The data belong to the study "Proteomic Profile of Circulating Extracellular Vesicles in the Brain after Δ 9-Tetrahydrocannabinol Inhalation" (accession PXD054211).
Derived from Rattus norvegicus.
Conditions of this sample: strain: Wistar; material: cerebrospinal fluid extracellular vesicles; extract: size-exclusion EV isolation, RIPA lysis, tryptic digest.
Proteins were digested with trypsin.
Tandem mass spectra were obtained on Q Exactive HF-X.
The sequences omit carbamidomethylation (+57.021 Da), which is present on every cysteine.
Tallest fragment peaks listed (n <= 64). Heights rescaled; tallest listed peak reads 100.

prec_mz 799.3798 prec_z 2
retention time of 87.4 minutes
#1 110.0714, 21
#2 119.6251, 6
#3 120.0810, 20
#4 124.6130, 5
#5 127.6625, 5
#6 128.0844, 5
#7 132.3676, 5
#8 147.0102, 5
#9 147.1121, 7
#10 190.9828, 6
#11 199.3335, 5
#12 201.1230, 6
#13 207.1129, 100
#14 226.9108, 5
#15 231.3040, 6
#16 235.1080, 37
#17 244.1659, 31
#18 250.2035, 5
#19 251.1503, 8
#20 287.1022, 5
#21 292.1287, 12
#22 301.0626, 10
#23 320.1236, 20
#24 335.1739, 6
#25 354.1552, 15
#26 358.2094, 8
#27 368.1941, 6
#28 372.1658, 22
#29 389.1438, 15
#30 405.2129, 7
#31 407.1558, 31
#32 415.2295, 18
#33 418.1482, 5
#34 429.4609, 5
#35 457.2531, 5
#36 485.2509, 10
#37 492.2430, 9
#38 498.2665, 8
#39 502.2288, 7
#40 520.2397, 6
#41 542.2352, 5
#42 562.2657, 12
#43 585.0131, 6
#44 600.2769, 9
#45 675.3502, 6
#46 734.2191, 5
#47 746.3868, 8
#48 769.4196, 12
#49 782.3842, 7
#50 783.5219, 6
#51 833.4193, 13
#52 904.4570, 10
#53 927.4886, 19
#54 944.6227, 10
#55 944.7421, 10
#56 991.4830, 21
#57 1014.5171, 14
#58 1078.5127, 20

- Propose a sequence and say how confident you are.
  SFGDLSSASAIM[Oxidation]GNPK, 99%

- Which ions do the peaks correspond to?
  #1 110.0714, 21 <unassigned>
#2 119.6251, 6 <unassigned>
#3 120.0810, 20 <F immonium>
#4 124.6130, 5 <unassigned>
#5 127.6625, 5 <unassigned>
#6 128.0844, 5 <unassigned>
#7 132.3676, 5 <unassigned>
#8 147.0102, 5 <unassigned>
#9 147.1121, 7 <y1+>
#10 190.9828, 6 <unassigned>
#11 199.3335, 5 <unassigned>
#12 201.1230, 6 <int. LS>
#13 207.1129, 100 <a2+>
#14 226.9108, 5 <unassigned>
#15 231.3040, 6 <unassigned>
#16 235.1080, 37 <b2+>
#17 244.1659, 31 <y2+>
#18 250.2035, 5 <unassigned>
#19 251.1503, 8 <unassigned>
#20 287.1022, 5 <unassigned>
#21 292.1287, 12 <b3+>
#22 301.0626, 10 <unassigned>
#23 320.1236, 20 <int. FGD>
#24 335.1739, 6 <unassigned>
#25 354.1552, 15 <unassigned>
#26 358.2094, 8 <y3+>
#27 368.1941, 6 <unassigned>
#28 372.1658, 22 <unassigned>
#29 389.1438, 15 <b4-H2O+>
#30 405.2129, 7 <unassigned>
#31 407.1558, 31 <b4+>
#32 415.2295, 18 <y4+>
#33 418.1482, 5 <unassigned>
#34 429.4609, 5 <unassigned>
#35 457.2531, 5 <unassigned>
#36 485.2509, 10 <unassigned>
#37 492.2430, 9 <a5+>
#38 498.2665, 8 <y5-CH4SO+>
#39 502.2288, 7 <b5-H2O+>
#40 520.2397, 6 <b5+>
#41 542.2352, 5 <unassigned>
#42 562.2657, 12 <y5+>
#43 585.0131, 6 <unassigned>
#44 600.2769, 9 <unassigned>
#45 675.3502, 6 <y6+>
#46 734.2191, 5 <unassigned>
#47 746.3868, 8 <y7+>
#48 769.4196, 12 <y8-CH4SO+>
#49 782.3842, 7 <unassigned>
#50 783.5219, 6 <unassigned>
#51 833.4193, 13 <y8+>
#52 904.4570, 10 <y9+>
#53 927.4886, 19 <y10-CH4SO+>
#54 944.6227, 10 <unassigned>
#55 944.7421, 10 <unassigned>
#56 991.4830, 21 <y10+>
#57 1014.5171, 14 <y11-CH4SO+>
#58 1078.5127, 20 <y11+>

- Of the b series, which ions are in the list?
  b2, b3, b4 and b5.

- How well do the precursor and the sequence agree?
  -0.2 ppm, based on a calculated m/z of 799.3800.

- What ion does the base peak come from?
  The peak at m/z 207.1129 is a2+: the first 2 residues (SF), charge 1+, minus CO.